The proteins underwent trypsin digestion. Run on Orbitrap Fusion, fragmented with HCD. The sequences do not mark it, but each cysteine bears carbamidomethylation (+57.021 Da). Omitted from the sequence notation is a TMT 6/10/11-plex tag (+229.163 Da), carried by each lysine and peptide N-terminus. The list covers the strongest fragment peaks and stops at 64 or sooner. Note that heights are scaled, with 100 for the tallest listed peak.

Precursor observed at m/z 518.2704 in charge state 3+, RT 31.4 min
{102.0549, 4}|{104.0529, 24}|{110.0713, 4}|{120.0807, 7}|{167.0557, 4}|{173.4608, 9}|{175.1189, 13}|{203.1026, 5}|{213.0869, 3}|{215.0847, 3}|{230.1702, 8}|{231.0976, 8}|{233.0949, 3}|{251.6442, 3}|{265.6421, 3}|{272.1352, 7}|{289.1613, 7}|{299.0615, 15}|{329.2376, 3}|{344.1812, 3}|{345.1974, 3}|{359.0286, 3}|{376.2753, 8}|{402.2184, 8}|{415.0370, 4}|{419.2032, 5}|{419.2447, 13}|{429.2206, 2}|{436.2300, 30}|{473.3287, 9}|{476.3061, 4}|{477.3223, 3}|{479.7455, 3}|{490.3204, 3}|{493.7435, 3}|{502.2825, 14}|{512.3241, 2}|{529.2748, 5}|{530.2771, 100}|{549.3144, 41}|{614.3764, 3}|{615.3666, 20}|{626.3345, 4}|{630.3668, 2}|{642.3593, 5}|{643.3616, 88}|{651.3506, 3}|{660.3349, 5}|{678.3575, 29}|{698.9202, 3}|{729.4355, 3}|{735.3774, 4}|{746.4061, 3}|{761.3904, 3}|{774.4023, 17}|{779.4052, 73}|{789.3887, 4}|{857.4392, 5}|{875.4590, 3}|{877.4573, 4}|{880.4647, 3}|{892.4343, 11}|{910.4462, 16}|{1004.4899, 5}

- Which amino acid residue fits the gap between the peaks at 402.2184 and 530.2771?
  Gap of 128.0587 observed, consistent with residue mass 128.0586 for glutamine (Q).

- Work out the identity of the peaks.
  imm(E) at 102.05, imm(M) at 104.05, imm(F) at 120.08, y1 at 175.12, TE-CO internal at 203.10, TE-H2O internal at 213.09, MT-H2O internal at 215.08, whole tag at 230.17, TE internal at 231.10, MT internal at 233.09, y2-NH3 at 272.14, y2 at 289.16, TEL internal at 344.18, b1 at 345.20, b2 at 402.22, y3-NH3 at 419.20, y3 at 436.23, a3 at 502.28, b3 at 530.28, y4 at 549.31, a4 at 615.37, b4-NH3 at 626.33, b4 at 643.36, y5 at 678.36, a5 at 746.41, y6-H2O at 761.39, b5 at 774.40, y6 at 779.41, b6-H2O at 857.44, y7-H2O at 892.43, y7 at 910.45, b7 at 1004.49

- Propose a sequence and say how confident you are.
  DGQLMTELFNR
Probability: 99%